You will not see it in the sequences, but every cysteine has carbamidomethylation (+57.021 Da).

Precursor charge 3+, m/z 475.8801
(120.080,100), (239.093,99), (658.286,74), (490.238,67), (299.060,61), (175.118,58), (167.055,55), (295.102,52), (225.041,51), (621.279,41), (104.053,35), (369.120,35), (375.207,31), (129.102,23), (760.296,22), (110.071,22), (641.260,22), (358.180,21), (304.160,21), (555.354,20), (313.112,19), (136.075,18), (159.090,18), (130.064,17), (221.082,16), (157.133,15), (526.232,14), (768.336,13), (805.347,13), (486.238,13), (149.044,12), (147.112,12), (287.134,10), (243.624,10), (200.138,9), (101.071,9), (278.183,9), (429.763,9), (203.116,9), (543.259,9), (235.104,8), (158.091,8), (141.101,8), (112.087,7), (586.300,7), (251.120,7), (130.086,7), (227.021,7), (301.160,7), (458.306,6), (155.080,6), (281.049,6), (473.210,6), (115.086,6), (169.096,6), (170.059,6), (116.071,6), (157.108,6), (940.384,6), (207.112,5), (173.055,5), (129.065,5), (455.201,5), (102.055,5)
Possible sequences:
1) RGSGQGDFMWER, probability 99%
Modified residues: none
Formula: C60H88N20O19S
Calculated monoisotopic mass: 1424.6255 Da
Error: -4.9 ppm
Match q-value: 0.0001
Protein match: Putative Tn7-like transposition protein C (NITMOv2_0118, A0A0K2G6J0)
Position in protein: 300-311
Stretches of unproven order: R1-S3
Ion assignments: 120.080 is F immonium; 658.286 is b7; 490.238 is y3; 175.118 is y1; 621.279 is y4; 104.053 is M immonium; 641.260 is b7-NH3; 358.180 is b4; 304.160 is y2; 159.090 is W immonium; 526.232 is b6-NH3; 768.336 is y5; 805.347 is b8; 486.238 is b5; 287.134 is y2-NH3; 243.624 is b5^2; 101.071 is Q immonium; 543.259 is b6; 158.091 is y1-NH3; 112.087 is R-NH3 immonium; 301.160 is b3; 473.210 is y3-NH3; 157.108 is y1-H2O; 940.384 is y7; 173.055 is int GD; 102.055 is E immonium

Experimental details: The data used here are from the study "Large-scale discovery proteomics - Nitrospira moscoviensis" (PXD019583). The sample was obtained from Nitrospira moscoviensis. The sample: run type: fraction series; strain: M-1; genome: NZ_CP011801.1; material: cells; medium: NOB mineral salts medium with nitrite; setting: membrane bioreactor, steady state; extract: soluble protein fraction, high pH reversed-phase fractionated; fraction: high pH fraction 4. The peptides come from proteins digested with trypsin. MS instrument: Q Exactive.